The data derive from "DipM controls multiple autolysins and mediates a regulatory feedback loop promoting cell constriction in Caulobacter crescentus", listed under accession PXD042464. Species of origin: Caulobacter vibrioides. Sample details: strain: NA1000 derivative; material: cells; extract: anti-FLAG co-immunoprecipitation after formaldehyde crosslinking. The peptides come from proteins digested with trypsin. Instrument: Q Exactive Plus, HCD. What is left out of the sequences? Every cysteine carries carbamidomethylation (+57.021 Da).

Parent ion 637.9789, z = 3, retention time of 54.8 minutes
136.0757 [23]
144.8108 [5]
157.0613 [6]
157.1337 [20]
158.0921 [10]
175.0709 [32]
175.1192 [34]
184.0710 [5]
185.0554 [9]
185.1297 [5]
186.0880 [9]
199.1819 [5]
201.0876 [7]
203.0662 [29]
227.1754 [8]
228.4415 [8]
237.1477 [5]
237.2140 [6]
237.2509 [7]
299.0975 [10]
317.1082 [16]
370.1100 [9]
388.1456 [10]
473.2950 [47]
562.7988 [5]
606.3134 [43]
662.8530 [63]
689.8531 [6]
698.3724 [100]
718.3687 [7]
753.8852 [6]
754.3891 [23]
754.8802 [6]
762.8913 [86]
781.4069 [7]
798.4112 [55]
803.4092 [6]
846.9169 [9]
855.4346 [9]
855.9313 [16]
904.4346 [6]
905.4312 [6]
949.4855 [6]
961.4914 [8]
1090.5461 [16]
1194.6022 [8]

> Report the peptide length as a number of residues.
Residues: 17.

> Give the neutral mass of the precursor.
Applying (m/z − 1.00728) × 3 yields 1910.915 Da.

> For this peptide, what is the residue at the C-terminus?
That is arginine (R).

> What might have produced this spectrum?
DSNAEALSFFELDAARR
Estimated confidence: very strong

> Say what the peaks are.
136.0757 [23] n/a
144.8108 [5] n/a
157.0613 [6] n/a
157.1337 [20] int AL-CO
158.0921 [10] y1-NH3
175.0709 [32] a2
175.1192 [34] y1
184.0710 [5] n/a
185.0554 [9] b2-H2O
185.1297 [5] int AL
186.0880 [9] int NA
199.1819 [5] n/a
201.0876 [7] int AE
203.0662 [29] b2
227.1754 [8] n/a
228.4415 [8] n/a
237.1477 [5] y4^2+
237.2140 [6] n/a
237.2509 [7] n/a
299.0975 [10] b3-H2O
317.1082 [16] b3
370.1100 [9] n/a
388.1456 [10] b4
473.2950 [47] y4
562.7988 [5] y9^2+
606.3134 [43] y10^2+
662.8530 [63] y11^2+
689.8531 [6] y12-NH3^2+
698.3724 [100] y12^2+
718.3687 [7] n/a
753.8852 [6] y13-H2O^2+
754.3891 [23] n/a
754.8802 [6] n/a
762.8913 [86] y13^2+
781.4069 [7] n/a
798.4112 [55] y14^2+
803.4092 [6] n/a
846.9169 [9] y15-NH3^2+
855.4346 [9] y15^2+
855.9313 [16] y15^2+ isotope
904.4346 [6] n/a
905.4312 [6] n/a
949.4855 [6] n/a
961.4914 [8] n/a
1090.5461 [16] n/a
1194.6022 [8] y10-NH3

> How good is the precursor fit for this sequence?
Theoretical m/z 637.9780; mass error +1.4 ppm.